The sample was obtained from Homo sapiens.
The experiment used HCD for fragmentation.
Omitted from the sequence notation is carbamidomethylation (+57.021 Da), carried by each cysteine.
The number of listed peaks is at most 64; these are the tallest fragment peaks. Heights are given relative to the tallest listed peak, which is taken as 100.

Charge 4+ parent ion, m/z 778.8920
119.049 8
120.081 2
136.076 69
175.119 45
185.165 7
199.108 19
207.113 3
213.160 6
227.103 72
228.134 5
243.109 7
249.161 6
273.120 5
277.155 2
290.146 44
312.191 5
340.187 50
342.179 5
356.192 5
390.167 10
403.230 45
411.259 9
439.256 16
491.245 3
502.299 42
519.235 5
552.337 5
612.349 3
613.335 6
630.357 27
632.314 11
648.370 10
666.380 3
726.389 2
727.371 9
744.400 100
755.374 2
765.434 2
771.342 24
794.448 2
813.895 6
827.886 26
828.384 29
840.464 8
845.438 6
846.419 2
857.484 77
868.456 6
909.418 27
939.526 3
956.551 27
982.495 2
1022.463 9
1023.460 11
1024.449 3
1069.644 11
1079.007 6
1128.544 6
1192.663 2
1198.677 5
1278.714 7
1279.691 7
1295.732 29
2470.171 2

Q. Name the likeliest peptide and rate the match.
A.
  AYFHINVHDSGEGNIYPELVLNQVLDR (high)

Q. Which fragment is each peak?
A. y1 at 175.12; y2 at 290.15; y3 at 403.23; y4 at 502.30; y5 at 630.36; y6 at 744.40; y7 at 857.48; y8 at 956.55; y9 at 1069.64; y10 at 1198.68; y11 at 1295.73; y11(2+) at 648.37; b4 at 519.24; b5 at 632.31; b7 at 845.44; b8 at 982.50; b14(2+) at 771.34; b15(2+) at 827.89; b16(2+) at 909.42; b18(2+) at 1022.46; b19(2+) at 1079.01; b20(2+) at 1128.54; y2-17 at 273.12; y5-18 at 612.35; y5-17 at 613.34; y6-18 at 726.39; y6-17 at 727.37; y7-17 at 840.46; y8-17 at 939.53; y11-17 at 1278.71; a2 at 207.11; int LV-28 at 185.17; int PE-28 at 199.11; int LV at 213.16; int PE at 227.10; int IN at 228.13; int NQ at 243.11; int IY-28 at 249.16; int IY at 277.16; int PEL at 340.19; int NQV at 342.18; int LNQ at 356.19; int YPE at 390.17; int PELV at 439.26; int PELVL at 552.34; int PELVLN at 666.38; Imm-F at 120.08; Imm-Y at 136.08; b15(2+) isotope at 828.38

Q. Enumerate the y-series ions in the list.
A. y1, y2, y3, y4, y5, y6, y7, y8, y9, y10 and y11.